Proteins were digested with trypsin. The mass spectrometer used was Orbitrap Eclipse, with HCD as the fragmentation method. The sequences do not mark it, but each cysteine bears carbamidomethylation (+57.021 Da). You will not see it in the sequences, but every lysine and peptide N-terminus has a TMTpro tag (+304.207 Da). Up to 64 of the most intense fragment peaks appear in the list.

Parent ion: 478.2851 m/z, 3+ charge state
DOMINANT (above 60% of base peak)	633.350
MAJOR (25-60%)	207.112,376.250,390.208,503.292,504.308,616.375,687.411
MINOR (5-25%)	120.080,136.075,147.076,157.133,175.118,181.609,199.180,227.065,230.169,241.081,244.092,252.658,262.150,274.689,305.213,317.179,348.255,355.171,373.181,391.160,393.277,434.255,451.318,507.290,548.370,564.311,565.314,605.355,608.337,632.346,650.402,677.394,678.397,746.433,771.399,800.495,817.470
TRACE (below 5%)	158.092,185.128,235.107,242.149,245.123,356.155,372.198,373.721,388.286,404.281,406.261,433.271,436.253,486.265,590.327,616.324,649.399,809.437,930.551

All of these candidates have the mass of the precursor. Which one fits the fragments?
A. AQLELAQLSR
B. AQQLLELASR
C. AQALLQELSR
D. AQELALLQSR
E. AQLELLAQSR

Option D: AQELALLQSR.

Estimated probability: 99%
Fragment annotation: 633.35 [b3]; 687.41 [y6]; 503.29 [y4]; 616.38 [y5]; 504.31 [b2]; 376.25 [b1]; 390.21 [y3]; 817.47 [b5]; 746.43 [b4]; 305.21 [cleaved tag]; 605.36 [a3]; 175.12 [y1]; 373.18 [y3-NH3]; 262.15 [y2]; 800.50 [y7]; 348.26 [a1]; 157.13 [internal LA-CO]; 185.13 [internal LA]; 242.15 [internal LQ]; 158.09 [y1-NH3]; 245.12 [y2-NH3]; 486.27 [y4-NH3]; 616.32 [b3-NH3]; 372.20 [y3-H2O]; 930.55 [b6]